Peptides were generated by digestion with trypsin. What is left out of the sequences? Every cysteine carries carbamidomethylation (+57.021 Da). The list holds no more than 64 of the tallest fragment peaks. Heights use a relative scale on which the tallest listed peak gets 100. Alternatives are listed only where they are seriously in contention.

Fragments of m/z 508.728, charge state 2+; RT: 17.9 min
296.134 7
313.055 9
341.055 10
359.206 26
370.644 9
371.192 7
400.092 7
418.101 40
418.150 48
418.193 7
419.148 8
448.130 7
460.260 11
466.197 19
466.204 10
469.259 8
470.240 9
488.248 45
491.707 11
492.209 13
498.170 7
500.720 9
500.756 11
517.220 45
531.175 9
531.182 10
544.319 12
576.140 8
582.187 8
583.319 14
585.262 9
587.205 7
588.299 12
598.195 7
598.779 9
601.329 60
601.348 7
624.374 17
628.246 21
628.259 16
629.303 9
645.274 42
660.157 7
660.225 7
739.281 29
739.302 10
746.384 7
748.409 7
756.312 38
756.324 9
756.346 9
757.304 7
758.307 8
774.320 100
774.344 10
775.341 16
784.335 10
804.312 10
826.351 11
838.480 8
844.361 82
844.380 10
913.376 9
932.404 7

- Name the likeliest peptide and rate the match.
  EIEQVY(ph)R (95%)

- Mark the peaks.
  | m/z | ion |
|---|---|
| 371.192 | internal IEQ |
| 418.150 | y2 |
| 517.220 | y3 |
| 628.246 | y4-NH3 |
| 645.274 | y4 |
| 756.312 | y5-H2O |
| 757.304 | y5-NH3 |
| 774.320 | y5 |

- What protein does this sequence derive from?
  Periphilin-1 (PPHLN1, Q8NEY8), residues 300 to 306.

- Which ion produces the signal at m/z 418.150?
  The m/z 418.150 peak is y2, meaning the last 2 residues (YR), charge 1+.